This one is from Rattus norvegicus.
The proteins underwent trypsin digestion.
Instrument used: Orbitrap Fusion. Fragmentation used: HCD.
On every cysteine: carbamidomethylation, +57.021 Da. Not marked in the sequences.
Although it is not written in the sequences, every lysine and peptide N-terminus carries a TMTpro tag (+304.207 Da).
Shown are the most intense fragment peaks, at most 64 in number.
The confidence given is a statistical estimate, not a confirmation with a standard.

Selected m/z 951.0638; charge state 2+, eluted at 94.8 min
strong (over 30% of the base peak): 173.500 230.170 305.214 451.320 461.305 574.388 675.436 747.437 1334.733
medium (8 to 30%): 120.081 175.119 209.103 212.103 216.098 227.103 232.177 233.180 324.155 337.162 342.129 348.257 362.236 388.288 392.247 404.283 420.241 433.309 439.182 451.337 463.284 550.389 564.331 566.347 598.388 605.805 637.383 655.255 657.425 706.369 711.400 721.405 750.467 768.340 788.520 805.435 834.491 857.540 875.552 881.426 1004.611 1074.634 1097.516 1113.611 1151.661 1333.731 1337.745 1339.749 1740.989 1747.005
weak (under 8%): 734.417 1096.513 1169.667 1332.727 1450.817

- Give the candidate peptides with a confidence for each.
  GVLTLSFELADK
Confidence: secure
Other possibilities: none

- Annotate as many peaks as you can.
  120.081 is immonium F, 305.214 is intact tag, 362.236 is b1, 433.309 is a2, 451.320 is y1, 461.305 is b2, 566.347 is y2, 574.388 is b3, 637.383 is y3, 657.425 is b4-H2O, 675.436 is b4, 750.467 is y4, 788.520 is b5, 857.540 is b6-H2O, 875.552 is b6, 1004.611 is b7-H2O, 1113.611 is y7, 1151.661 is b8, 1450.817 is b11

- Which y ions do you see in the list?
  y1, y2, y3, y4 and y7.

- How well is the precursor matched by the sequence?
  Theory gives m/z 951.0656; the error is then -1.9 ppm.